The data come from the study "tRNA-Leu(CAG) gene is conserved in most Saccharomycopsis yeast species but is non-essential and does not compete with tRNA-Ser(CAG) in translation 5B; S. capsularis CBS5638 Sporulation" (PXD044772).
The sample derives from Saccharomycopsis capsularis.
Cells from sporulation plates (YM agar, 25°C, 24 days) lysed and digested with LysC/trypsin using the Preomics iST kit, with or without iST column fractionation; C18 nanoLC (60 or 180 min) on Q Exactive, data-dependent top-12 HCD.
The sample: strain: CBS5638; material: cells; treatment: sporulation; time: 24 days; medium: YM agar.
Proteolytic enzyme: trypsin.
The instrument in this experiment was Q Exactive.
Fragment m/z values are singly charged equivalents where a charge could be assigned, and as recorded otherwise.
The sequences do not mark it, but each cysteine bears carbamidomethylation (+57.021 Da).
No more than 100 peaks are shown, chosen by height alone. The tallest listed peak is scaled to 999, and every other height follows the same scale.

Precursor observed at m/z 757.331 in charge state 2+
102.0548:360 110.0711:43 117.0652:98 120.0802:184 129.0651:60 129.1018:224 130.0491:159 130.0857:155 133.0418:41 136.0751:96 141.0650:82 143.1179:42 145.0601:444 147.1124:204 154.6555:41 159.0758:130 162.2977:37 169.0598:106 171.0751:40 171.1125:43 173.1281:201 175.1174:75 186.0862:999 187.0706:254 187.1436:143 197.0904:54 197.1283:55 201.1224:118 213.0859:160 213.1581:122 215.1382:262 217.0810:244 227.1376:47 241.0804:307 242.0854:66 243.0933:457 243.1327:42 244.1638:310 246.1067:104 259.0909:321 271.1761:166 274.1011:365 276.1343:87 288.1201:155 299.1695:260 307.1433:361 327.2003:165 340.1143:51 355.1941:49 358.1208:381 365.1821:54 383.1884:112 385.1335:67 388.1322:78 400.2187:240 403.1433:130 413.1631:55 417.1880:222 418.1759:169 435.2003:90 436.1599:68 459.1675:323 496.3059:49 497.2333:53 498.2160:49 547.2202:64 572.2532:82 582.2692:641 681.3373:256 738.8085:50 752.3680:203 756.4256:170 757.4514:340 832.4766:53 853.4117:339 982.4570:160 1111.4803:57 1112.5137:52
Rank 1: SGEEEETAVFQCK
Assignment confidence: 0.99
Chemical formula: C62H96N16O26S
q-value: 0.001
Source protein: Yrb2 protein (DASC09_055610, A0AAV5QUI6)
Location: 274-286
Residues whose order the peaks leave open: S1-G2
What each peak is:
y1	147.1124
y2	307.1433
y3	435.2003
y4	582.2692
y5	681.3373
y6	752.3680
y7	853.4117
y8	982.4570
b2	145.0601
b3	274.1011
b4	403.1433
y1-H2O	129.1018
y1-NH3	130.0857
y3-H2O	417.1880
y3-NH3	418.1759
b4-H2O	385.1335
a2	117.0652
a3	246.1067
EEE internal	388.1322
FQC internal	436.1599
E immonium	102.0548
F immonium	120.0802
C(cam) immonium	133.0418